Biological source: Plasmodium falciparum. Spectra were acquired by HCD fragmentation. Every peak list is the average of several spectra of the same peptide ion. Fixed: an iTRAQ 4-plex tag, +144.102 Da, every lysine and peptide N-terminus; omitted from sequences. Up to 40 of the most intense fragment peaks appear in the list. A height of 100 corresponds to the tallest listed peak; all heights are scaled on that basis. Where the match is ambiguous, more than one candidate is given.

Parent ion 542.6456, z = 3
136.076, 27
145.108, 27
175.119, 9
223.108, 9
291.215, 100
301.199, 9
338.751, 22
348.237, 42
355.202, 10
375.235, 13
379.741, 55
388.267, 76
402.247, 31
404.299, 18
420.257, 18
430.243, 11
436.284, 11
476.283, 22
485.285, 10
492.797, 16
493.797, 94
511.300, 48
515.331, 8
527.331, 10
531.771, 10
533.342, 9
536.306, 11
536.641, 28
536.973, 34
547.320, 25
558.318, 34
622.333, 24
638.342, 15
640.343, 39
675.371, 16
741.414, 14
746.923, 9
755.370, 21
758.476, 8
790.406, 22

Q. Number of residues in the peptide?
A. The peptide is 10 residues long.

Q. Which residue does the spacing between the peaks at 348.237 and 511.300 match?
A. The two peaks differ by 163.063; this matches tyrosine (Y), residue mass 163.063.

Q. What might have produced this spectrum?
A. NKINLDEYGK (confidence 99%)

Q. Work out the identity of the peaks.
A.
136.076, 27 [imm. Y]
145.108, 27 [cleaved tag]
175.119, 9 [none]
223.108, 9 [none]
291.215, 100 [y1]
301.199, 9 [none]
338.751, 22 [none]
348.237, 42 [y2]
355.202, 10 [none]
375.235, 13 [none]
379.741, 55 [b4^2+]
388.267, 76 [none]
402.247, 31 [none]
404.299, 18 [none]
420.257, 18 [none]
430.243, 11 [none]
436.284, 11 [b5^2+]
476.283, 22 [none]
485.285, 10 [b6-17^2+]
492.797, 16 [none]
493.797, 94 [b6^2+]
511.300, 48 [y3]
515.331, 8 [none]
527.331, 10 [none]
531.771, 10 [none]
533.342, 9 [none]
536.306, 11 [none]
536.641, 28 [p-18^3+]
536.973, 34 [p-17^3+]
547.320, 25 [none]
558.318, 34 [b7^2+]
622.333, 24 [y4-18]
638.342, 15 [none]
640.343, 39 [y4]
675.371, 16 [none]
741.414, 14 [none]
746.923, 9 [none]
755.370, 21 [y5]
758.476, 8 [b4]
790.406, 22 [none]